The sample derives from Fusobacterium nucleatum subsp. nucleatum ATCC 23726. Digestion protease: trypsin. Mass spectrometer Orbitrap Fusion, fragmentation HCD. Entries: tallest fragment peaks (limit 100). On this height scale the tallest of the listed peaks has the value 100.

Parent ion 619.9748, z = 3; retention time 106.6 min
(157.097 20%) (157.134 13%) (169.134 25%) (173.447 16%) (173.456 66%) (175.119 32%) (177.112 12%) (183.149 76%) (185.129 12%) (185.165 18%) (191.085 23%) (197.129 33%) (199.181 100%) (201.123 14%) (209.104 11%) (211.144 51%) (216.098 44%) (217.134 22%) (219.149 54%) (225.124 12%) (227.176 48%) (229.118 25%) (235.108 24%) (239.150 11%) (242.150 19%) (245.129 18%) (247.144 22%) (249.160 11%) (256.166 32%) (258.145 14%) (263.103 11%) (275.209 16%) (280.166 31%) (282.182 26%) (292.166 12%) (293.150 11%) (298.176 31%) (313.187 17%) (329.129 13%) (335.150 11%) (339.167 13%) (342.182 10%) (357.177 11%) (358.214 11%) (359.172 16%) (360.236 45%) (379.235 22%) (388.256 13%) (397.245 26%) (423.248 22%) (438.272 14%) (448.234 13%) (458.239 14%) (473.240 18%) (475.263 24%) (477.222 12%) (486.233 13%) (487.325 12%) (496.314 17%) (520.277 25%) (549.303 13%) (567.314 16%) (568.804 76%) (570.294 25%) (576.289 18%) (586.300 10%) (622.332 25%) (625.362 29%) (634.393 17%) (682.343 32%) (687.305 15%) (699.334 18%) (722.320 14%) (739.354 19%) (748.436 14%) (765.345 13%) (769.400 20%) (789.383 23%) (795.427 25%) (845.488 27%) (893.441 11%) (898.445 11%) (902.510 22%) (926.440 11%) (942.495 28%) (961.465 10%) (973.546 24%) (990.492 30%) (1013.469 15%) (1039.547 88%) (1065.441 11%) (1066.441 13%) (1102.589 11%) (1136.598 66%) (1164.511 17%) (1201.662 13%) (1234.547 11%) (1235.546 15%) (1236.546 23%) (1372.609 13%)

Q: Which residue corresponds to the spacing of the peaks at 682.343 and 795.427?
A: With a residue mass of 113.084, leucine or isoleucine (L/I) matches the gap of 113.084.

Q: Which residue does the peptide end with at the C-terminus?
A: Lysine [K].

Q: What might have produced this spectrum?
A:
1) MSQLDFPPFLDEYKK (0.99)

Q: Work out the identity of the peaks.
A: a2 = 191.09; y2 = 275.21; b3-H2O = 329.13; y3 = 438.27; y8++ = 520.28; y4-H2O = 549.30; y4 = 567.31; y9++ = 568.80; y5 = 682.34; b6 = 722.32; y6 = 795.43; y7 = 942.50; y8 = 1039.55; y9 = 1136.60
Further peaks fit a co-eluting peptide: GVVLPAGGHGVYINMDEFFDGKR/4 at m/z 620.31, with b2 = 157.10; y1 = 175.12; b3 = 256.17; y3 = 360.24; y4 = 475.26; y5 = 622.33; y6 = 769.40; y7 = 898.45; y8 = 1013.47